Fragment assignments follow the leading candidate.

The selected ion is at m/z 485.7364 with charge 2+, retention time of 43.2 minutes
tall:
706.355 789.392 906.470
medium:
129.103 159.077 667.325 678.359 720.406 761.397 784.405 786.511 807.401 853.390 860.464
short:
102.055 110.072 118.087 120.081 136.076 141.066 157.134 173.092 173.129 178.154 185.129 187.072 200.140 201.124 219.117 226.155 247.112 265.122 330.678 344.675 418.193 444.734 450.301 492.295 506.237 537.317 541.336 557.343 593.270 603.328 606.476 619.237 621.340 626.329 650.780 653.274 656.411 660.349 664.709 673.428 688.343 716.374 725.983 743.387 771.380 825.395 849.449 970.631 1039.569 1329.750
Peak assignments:
  118.087 y1 +V
  265.122 y2 +M(ox)
  621.340 y5 +RSL
  784.405 y6 +Y
  187.072 b2 +GE
  506.237 b4 +YR
  593.270 b5 +S
  706.355 b6 +L
  853.390 b7 +M(ox)
  201.124 y2-CH4SO
  247.112 y2-H2O
  557.343 y5-CH4SO
  603.328 y5-H2O
  720.406 y6-CH4SO
  849.449 y7-CH4SO
  688.343 b6-H2O
  344.675 b6-H2O++
  789.392 b7-CH4SO
  418.193 b7-H2O++
  159.077 a2
  678.359 a6
  825.395 a7
  102.055 imm. E
  136.076 imm. Y
Call: GEYRSLM(ox)V
P(correct): 0.99
Modifications: oxidation on M7
Molecular formula: C41H67N11O14S
Bond coverage: 6 of 7
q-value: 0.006
Protein: Protein TAMALIN (TAMALIN, Q7Z6J2)

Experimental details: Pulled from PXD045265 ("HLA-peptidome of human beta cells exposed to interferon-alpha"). Sample source (organism): Homo sapiens. Experimental condition: strain: ECN90 beta-cell line; material: pancreatic beta cells; treatment: interferon-alpha; fraction: even HPLC fractions pool. The peptides were analyzed without enzymatic digestion. Recorded on Q Exactive HF.